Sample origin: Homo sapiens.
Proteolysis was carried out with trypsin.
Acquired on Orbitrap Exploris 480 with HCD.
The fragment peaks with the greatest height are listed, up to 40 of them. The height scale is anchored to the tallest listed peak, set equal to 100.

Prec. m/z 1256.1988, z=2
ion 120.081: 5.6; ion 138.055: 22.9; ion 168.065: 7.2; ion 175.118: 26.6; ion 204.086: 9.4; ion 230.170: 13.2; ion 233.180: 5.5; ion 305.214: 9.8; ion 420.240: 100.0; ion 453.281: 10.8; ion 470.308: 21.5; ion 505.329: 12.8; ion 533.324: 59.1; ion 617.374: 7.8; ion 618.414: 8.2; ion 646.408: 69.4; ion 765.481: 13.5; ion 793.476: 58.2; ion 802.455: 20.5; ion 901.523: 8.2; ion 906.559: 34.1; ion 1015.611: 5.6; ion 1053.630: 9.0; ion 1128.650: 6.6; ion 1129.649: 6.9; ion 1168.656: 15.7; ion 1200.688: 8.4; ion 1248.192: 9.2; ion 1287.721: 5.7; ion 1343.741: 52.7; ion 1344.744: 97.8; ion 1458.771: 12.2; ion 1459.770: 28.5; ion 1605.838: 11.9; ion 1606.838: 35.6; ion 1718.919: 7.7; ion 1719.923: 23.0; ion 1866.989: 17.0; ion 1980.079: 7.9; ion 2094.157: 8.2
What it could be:
1) [TMTpro]-DILFLFDGSANLVGQFPVVR, very strong, 99%
Elemental formula: C112[13C]7H184N26[15N]2O31
Calculated mass: 2510.3858 Da
Explained intensity: 66%
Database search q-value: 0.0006
Peaks accounted for: 120.081: immonium F | 175.118: y1 | 305.214: intact tag | 420.240: b1 | 453.281: y4-NH3 | 470.308: y4 | 505.329: a2 | 533.324: b2 | 617.374: y5 | 618.414: a3 | 646.408: b3 | 765.481: a4 | 793.476: b4 | 802.455: y7 | 901.523: y8 | 906.559: b5 | 1053.630: b6 | 1128.650: y10 | 1129.649: y10 isotope | 1168.656: b7 | 1343.741: y13 | 1458.771: y14 | 1605.838: y15 | 1718.919: y16